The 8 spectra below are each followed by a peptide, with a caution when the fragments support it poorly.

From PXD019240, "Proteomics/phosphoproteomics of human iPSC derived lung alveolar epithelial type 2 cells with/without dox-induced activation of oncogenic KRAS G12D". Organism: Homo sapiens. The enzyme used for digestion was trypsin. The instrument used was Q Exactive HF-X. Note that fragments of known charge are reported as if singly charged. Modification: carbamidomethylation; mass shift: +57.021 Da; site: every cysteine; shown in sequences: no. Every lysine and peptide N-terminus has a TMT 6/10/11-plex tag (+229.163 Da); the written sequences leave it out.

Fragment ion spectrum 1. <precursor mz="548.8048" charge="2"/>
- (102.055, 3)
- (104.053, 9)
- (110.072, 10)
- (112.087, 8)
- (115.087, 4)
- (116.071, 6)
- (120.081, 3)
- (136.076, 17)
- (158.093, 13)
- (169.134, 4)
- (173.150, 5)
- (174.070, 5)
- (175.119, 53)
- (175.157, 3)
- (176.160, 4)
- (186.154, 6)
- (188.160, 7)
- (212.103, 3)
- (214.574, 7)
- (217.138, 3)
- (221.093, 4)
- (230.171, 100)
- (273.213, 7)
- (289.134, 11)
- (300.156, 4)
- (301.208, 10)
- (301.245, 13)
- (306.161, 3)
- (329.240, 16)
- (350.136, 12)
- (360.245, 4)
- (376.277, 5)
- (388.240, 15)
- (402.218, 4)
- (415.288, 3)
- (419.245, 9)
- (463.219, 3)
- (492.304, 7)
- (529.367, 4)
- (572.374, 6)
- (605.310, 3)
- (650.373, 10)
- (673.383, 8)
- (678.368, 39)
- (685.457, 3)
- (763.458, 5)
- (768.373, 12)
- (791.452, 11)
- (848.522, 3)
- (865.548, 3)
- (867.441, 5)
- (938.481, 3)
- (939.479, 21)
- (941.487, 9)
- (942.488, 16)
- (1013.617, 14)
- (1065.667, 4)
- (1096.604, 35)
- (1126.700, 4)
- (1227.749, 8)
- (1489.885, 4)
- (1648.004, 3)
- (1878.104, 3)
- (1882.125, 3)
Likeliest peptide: VYGELMR
Assignment confidence: 60%
Not ruled out: -
Peak annotations: [(175.12, "y1"), (306.16, "y2"), (419.25, "y3"), (605.31, "y5"), (768.37, "y6"), (329.24, "b1"), (492.30, "b2"), (678.37, "b4"), (791.45, "b5"), (158.09, "y1-NH3"), (289.13, "y2-NH3"), (402.22, "y3-NH3"), (301.25, "a1"), (650.37, "a4"), (763.46, "a5"), (1096.60, "precursor"), (300.16, "GEL internal"), (350.14, "YGE internal"), (463.22, "YGEL internal"), (102.06, "immonium E"), (104.05, "immonium M"), (112.09, "immonium R-NH3"), (136.08, "immonium Y"), (230.17, "tag ion")]

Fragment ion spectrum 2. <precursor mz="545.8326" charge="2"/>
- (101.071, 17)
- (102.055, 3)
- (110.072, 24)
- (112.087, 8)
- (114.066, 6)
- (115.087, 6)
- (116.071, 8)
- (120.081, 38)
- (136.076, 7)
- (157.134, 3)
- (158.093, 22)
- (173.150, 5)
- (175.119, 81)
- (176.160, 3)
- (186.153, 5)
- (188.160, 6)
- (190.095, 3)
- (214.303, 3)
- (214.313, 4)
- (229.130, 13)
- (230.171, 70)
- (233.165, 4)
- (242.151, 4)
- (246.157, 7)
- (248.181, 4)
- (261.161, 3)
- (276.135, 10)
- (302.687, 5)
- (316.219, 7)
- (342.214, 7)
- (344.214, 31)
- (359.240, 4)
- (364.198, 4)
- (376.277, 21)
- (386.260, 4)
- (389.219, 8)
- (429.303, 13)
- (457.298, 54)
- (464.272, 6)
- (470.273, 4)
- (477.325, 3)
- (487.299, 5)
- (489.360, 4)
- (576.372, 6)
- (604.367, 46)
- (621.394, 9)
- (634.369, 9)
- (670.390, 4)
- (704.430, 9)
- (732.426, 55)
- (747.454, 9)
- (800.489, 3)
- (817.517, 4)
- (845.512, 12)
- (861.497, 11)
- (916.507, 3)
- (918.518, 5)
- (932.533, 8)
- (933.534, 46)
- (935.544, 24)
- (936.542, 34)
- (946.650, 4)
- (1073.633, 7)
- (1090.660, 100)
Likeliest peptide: NLFQLAR
Assignment confidence: 90%
Not ruled out: -
Molecular formula: C47[13C]4H84N13[15N]O12; Theoretical neutral mass: 1089.6498 Da; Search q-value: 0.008; Species: Homo sapiens
Peak annotations: [(175.12, "y1"), (246.16, "y2"), (359.24, "y3"), (487.30, "y4"), (634.37, "y5"), (747.45, "y6"), (344.21, "b1"), (457.30, "b2"), (604.37, "b3"), (732.43, "b4"), (845.51, "b5"), (158.09, "y1-NH3"), (229.13, "y2-NH3"), (342.21, "y3-NH3"), (470.27, "y4-NH3"), (316.22, "a1"), (429.30, "a2"), (576.37, "a3"), (704.43, "a4"), (817.52, "a5"), (1090.66, "precursor"), (233.17, "LF-CO internal"), (242.15, "QL internal"), (261.16, "LF internal"), (276.14, "FQ internal"), (389.22, "LFQ internal"), (101.07, "immonium Q"), (112.09, "immonium R-NH3"), (120.08, "immonium F"), (230.17, "tag ion")]

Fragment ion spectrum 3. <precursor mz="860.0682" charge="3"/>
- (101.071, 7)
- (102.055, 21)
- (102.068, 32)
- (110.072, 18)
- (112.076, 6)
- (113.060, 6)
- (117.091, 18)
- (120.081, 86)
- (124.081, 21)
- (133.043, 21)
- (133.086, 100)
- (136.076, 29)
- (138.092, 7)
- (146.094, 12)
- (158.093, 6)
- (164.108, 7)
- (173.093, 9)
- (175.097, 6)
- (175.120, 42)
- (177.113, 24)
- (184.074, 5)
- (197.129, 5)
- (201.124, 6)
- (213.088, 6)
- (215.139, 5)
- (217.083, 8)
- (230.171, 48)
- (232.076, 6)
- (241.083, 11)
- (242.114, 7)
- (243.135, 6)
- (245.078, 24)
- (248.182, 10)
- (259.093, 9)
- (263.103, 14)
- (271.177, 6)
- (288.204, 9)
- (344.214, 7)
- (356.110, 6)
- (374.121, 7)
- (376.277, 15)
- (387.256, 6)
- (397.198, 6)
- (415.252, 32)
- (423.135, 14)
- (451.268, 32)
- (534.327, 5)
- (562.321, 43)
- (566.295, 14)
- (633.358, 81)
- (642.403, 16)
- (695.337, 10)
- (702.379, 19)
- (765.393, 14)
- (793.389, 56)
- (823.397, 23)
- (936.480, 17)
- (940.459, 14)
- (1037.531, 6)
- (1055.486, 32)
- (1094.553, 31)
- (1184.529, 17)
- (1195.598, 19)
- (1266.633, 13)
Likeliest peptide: no confident match

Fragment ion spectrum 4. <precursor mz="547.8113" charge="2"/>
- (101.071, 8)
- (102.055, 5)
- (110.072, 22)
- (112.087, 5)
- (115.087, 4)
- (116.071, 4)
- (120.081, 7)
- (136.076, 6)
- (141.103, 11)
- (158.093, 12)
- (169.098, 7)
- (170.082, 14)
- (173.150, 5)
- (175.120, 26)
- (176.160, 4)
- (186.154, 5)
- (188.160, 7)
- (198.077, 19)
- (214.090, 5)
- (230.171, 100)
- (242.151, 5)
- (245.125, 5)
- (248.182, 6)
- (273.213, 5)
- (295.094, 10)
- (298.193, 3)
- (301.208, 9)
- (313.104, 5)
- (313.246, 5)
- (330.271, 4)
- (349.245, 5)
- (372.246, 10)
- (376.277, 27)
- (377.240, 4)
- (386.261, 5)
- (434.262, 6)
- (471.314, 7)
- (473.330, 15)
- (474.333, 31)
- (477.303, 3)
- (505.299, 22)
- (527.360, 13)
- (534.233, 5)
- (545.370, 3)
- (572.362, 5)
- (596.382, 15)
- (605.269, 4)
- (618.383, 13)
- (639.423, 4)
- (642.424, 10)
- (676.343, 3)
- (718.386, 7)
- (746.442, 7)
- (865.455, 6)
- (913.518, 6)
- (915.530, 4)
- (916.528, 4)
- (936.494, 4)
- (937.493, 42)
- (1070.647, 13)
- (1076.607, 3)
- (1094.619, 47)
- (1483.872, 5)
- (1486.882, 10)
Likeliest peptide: FGALQSSR
Assignment confidence: 75%
Not ruled out: -
Peak annotations: [(175.12, "y1"), (718.39, "y7"), (377.24, "b1"), (434.26, "b2"), (505.30, "b3"), (618.38, "b4"), (746.44, "b5"), (158.09, "y1-NH3"), (245.13, "y2-NH3"), (349.25, "a1"), (477.30, "a3"), (1094.62, "precursor"), (101.07, "immonium Q"), (112.09, "immonium R-NH3"), (120.08, "immonium F"), (230.17, "tag ion")]

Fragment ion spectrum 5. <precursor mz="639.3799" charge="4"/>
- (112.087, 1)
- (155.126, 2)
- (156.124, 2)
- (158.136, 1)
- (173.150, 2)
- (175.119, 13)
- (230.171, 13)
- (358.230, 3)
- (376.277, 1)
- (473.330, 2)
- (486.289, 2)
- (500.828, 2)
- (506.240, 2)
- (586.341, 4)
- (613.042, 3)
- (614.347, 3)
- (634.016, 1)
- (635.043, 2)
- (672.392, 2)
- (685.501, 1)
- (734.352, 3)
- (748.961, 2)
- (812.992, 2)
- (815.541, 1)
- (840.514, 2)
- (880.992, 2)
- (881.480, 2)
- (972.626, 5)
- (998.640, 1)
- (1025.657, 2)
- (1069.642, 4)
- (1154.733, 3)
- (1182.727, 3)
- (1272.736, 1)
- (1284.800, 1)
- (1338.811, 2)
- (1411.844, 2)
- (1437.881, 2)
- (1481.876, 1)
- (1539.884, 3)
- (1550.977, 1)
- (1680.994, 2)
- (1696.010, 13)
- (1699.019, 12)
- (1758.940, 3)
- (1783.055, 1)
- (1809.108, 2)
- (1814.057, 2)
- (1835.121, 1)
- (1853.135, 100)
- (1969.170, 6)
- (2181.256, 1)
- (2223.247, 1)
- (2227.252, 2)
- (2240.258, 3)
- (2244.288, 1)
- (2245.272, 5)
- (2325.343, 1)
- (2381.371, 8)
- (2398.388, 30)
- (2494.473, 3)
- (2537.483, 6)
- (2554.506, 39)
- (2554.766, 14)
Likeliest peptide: unassigned

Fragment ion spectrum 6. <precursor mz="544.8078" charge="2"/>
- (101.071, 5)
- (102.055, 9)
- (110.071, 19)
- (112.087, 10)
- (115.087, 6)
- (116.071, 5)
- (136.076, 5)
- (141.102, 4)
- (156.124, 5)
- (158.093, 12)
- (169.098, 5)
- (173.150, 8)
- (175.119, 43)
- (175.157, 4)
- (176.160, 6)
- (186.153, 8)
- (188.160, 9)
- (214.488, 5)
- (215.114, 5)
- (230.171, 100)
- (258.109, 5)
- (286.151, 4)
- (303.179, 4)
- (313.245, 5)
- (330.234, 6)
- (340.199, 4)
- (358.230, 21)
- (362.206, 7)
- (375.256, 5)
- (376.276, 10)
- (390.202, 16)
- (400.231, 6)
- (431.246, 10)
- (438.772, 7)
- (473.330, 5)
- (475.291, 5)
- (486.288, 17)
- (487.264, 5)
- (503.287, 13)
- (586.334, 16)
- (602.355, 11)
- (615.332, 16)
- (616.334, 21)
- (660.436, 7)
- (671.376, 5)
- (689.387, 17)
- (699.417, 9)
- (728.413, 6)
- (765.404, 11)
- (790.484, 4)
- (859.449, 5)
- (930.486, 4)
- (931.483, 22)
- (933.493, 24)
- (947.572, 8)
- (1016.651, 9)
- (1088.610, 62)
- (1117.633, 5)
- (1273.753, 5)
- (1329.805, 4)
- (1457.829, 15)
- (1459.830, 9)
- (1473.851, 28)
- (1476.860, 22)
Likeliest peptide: CIVSPAGR
Assignment confidence: 90%
Not ruled out: -
Molecular formula: C43[13C]4H82N13[15N]O13S; Theoretical neutral mass: 1087.6011 Da; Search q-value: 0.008; Species: Homo sapiens
Peak annotations: [(175.12, "y1"), (303.18, "y3"), (400.23, "y4"), (487.26, "y5"), (586.33, "y6"), (699.42, "y7"), (390.20, "b1"), (503.29, "b2"), (602.36, "b3"), (689.39, "b4"), (158.09, "y1-NH3"), (215.11, "y2-NH3"), (286.15, "y3-NH3"), (671.38, "b4-H2O"), (362.21, "a1"), (475.29, "a2"), (1088.61, "precursor"), (112.09, "immonium R-NH3"), (230.17, "tag ion")]

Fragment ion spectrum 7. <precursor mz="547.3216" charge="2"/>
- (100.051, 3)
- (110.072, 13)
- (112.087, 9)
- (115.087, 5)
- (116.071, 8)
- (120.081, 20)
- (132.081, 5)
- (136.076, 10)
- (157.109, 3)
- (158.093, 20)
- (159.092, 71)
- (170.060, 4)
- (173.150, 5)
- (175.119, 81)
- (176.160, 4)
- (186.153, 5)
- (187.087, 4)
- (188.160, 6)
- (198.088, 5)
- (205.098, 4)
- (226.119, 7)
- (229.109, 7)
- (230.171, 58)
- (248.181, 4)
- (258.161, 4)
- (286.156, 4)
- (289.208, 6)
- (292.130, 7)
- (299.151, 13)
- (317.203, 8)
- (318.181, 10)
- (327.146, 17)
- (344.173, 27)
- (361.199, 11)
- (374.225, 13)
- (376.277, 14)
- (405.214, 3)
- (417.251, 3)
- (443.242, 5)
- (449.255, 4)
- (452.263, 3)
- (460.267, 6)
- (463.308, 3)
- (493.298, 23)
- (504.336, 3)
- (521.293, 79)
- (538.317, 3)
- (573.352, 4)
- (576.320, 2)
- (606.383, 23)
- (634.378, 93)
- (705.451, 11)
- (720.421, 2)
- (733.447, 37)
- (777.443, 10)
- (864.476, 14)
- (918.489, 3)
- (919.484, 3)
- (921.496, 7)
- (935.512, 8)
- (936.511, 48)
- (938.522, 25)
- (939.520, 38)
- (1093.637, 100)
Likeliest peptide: SGFLVWR
Assignment confidence: 90%
Not ruled out: -
Molecular formula: C50[13C]4H81N12[15N]O11; Theoretical neutral mass: 1092.6283 Da; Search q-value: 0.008
Peak annotations: [(175.12, "y1"), (361.20, "y2"), (460.27, "y3"), (573.35, "y4"), (720.42, "y5"), (777.44, "y6"), (317.20, "b1"), (374.23, "b2"), (521.29, "b3"), (634.38, "b4"), (733.45, "b5"), (157.11, "y1-H2O"), (158.09, "y1-NH3"), (344.17, "y2-NH3"), (443.24, "y3-NH3"), (289.21, "a1"), (493.30, "a3"), (606.38, "a4"), (705.45, "a5"), (538.32, "precursor-H2O 2+"), (1093.64, "precursor"), (205.10, "GF internal"), (258.16, "VW-CO internal"), (286.16, "VW internal"), (318.18, "GFL internal"), (417.25, "GFLV internal"), (112.09, "immonium R-NH3"), (120.08, "immonium F"), (159.09, "immonium W"), (230.17, "tag ion")]

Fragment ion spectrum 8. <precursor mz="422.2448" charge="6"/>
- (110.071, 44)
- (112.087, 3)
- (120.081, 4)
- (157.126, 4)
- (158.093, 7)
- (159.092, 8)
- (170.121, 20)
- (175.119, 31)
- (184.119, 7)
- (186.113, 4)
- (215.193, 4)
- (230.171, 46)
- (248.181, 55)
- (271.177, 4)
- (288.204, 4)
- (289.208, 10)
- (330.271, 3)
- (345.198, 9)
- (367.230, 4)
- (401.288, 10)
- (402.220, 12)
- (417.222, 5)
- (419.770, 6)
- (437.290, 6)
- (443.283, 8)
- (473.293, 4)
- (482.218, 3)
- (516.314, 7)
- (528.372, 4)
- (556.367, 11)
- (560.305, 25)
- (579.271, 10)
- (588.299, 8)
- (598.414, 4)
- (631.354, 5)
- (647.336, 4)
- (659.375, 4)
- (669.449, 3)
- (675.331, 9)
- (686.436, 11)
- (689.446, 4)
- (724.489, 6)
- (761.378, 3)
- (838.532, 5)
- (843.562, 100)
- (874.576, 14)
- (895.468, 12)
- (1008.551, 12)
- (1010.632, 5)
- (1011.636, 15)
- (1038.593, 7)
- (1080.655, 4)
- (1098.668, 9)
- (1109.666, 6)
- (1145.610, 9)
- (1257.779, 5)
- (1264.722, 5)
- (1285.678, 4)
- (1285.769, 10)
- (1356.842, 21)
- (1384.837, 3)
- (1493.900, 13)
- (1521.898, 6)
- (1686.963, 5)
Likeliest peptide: HHFRVEHAVAEGAKNVLR
Assignment confidence: 75%
Not ruled out: -
Peak annotations: [(175.12, "y1"), (288.20, "y2"), (367.23, "b1"), (184.12, "b1 2+"), (158.09, "y1-NH3"), (271.18, "y2-NH3"), (1264.72, "precursor 2+"), (110.07, "immonium H"), (112.09, "immonium R-NH3"), (120.08, "immonium F"), (230.17, "tag ion")]